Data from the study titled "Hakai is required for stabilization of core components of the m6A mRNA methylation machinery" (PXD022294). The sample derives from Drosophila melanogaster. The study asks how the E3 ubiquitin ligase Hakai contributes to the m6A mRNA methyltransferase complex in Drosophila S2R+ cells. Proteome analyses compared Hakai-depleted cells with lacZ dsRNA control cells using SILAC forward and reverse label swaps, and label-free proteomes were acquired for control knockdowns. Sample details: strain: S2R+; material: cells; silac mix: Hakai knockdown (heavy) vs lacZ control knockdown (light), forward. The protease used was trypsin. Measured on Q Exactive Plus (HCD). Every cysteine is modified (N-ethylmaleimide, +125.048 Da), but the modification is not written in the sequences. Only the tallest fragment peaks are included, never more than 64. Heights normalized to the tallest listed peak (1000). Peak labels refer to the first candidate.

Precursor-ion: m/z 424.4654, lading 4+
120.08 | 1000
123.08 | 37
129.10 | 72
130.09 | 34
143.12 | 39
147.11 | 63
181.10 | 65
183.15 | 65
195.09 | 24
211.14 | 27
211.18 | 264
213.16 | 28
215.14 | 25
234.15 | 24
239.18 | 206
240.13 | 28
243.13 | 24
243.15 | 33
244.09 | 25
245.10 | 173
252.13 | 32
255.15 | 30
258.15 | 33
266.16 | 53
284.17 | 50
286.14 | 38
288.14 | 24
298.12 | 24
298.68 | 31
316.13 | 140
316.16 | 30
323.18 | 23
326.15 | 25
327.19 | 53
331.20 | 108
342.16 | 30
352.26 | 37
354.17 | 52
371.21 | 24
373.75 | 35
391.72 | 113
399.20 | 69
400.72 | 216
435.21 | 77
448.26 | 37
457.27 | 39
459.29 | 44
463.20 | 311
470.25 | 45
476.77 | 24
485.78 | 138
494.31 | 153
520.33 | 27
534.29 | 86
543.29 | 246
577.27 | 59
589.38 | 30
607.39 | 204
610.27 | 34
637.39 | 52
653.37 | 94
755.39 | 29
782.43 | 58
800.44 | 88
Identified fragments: 120.08 [immonium F]; 463.20 [b4]; 543.29 [y10^2]; 400.72 [y7^2]; 245.10 [b2]; 316.13 [b3]; 485.78 [y9^2]; 391.72 [y7-H2O^2]; 331.20 [y3]; 653.37 [y6]; 800.44 [y7]; 534.29 [y10-H2O^2]; 435.21 [a4]; 129.10 [y1-H2O]; 399.20 [b4-CH4SO]; 181.10 [b2-CH4SO]; 147.11 [y1]; 782.43 [y7-H2O]; 327.19 [y6^2]; 266.16 [int. HK]; 470.25 [int. FGHK]; 459.29 [y4]; 457.27 [y8^2]; 286.14 [int. N(+0.98)GI]; 448.26 [y8-H2O^2]; 610.27 [b5]; 130.09 [y1-NH3]; 252.13 [b3-CH4SO]; 298.68 [y5^2]; 316.16 [int. PAF]; 342.16 [int. FGH]; 288.14 [a3]; 234.15 [y2]; 298.12 [b3-H2O]; 476.77 [y9-H2O^2]; 195.09 [int. GH]; 323.18 [int. GHK]
What it could be: {"M(+15.99)PAFFN(+0.98)GIFGHKPSK": "secure, 98%"}
PTMs: oxidation on M1 and deamidation on N6 | Elemental formula: C80H115N19O20S | Monoisotopic mass: 1693.8286 Da | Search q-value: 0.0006 | Protein match: LD05247p (Dmel\CG8839, Q7K2E1) | Precursor neutral mass: 1693.832 Da | Order taken from the database: M1-P2